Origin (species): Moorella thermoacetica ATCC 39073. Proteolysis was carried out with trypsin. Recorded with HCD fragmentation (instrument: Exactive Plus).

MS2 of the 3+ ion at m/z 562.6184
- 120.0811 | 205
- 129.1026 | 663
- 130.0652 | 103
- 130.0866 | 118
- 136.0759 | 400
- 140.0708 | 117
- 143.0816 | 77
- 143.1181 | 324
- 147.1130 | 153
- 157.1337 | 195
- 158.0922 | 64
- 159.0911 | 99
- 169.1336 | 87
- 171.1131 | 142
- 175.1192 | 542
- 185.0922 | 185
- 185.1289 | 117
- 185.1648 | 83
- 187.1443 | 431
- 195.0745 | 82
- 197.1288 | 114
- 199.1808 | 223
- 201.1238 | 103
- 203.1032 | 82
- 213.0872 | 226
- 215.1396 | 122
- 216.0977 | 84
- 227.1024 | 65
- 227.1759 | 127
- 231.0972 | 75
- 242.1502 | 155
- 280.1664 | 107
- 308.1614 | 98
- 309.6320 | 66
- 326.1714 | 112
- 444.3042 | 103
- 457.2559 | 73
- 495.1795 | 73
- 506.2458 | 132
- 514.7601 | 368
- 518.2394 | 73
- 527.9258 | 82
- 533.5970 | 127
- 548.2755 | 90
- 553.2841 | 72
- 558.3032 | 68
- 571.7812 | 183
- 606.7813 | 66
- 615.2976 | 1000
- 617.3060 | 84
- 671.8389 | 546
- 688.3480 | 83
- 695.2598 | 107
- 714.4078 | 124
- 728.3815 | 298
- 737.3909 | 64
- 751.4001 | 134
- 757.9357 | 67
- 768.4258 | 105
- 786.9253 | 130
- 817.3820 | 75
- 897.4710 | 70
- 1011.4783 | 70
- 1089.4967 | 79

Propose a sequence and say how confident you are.
ETLLSNPEENDLRR
ID confidence: 0.99

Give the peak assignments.
mz,ion
158.0922,y1-NH3
175.1192,y1
203.1032,a2
213.0872,b2-H2O
231.0972,b2
280.1664,y4(2+)
326.1714,b3-H2O
444.3042,y3
506.2458,y8-NH3(2+)
514.7601,y8(2+)
571.7812,y9(2+)
606.7813,y10-NH3(2+)
615.2976,y10(2+)
671.8389,y11(2+)
728.3815,y12(2+)
1011.4783,y8-NH3

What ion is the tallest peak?
m/z 615.2976 corresponds to y10(2+), i.e. the last 10 residues (SNPEENDLRR), charge 2+.

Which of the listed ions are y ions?
y1, y3, y4, y8, y9, y10, y11 and y12.